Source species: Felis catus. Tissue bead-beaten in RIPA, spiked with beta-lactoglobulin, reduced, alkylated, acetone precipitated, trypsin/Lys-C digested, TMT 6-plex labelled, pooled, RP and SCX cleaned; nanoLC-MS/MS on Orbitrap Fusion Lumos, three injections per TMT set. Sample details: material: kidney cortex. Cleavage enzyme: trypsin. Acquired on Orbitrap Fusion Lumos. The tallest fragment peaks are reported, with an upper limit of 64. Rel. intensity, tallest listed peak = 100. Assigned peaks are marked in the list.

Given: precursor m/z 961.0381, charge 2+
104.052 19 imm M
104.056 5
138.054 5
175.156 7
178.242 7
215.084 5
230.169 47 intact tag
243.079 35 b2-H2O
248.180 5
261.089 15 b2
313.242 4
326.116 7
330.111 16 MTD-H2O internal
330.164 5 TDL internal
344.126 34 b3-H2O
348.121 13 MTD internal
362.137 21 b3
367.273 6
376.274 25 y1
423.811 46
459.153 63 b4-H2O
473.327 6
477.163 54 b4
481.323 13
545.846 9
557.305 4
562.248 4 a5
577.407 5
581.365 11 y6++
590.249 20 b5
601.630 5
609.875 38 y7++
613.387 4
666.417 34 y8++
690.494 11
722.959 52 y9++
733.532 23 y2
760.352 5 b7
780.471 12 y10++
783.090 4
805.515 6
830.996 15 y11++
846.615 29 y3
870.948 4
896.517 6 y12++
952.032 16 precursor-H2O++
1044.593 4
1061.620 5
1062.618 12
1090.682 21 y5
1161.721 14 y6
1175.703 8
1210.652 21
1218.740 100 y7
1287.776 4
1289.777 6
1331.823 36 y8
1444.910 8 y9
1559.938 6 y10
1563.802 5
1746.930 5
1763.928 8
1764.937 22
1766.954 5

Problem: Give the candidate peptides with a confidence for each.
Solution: [+42.0106]-SMTDLLGAEDIK[+229.1629]K[+229.1629] (confidence 99%)

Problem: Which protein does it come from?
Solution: Parvalbumin alpha (PVALB, P80079), residues 2 to 14.

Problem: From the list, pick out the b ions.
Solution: b2, b3, b4, b5 and b7.

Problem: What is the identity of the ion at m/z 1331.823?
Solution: m/z 1331.823 represents y8, namely the last 8 residues (LGAEDIKK), charge 1+.